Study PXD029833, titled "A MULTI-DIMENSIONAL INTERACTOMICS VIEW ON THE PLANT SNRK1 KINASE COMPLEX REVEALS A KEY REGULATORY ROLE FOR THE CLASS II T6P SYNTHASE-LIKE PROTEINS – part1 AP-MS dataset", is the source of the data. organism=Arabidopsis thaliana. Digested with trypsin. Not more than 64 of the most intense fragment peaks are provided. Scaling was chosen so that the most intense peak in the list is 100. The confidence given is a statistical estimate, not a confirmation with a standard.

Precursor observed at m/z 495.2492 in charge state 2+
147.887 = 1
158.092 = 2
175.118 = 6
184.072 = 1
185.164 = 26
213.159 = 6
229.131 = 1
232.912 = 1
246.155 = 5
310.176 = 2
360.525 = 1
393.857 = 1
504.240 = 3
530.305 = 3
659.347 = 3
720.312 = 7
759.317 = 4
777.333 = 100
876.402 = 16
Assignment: IVGSEEEAR - almost certain, 99%
Formula: C40H68N12O17
Precursor error: +1.3 ppm
Intensity explained: 93%
Observed mass: 988.484 Da
Residues whose order the peaks leave open: S4-E5
Interpreted peaks:
147.887 = 1 = unknown
158.092 = 2 = y1-17
175.118 = 6 = y1
184.072 = 1 = unknown
185.164 = 26 = a2
213.159 = 6 = b2
229.131 = 1 = y2-17
232.912 = 1 = unknown
246.155 = 5 = y2
310.176 = 2 = unknown
360.525 = 1 = unknown
393.857 = 1 = unknown
504.240 = 3 = y4
530.305 = 3 = unknown
659.347 = 3 = unknown
720.312 = 7 = y6
759.317 = 4 = y7-18
777.333 = 100 = y7
876.402 = 16 = y8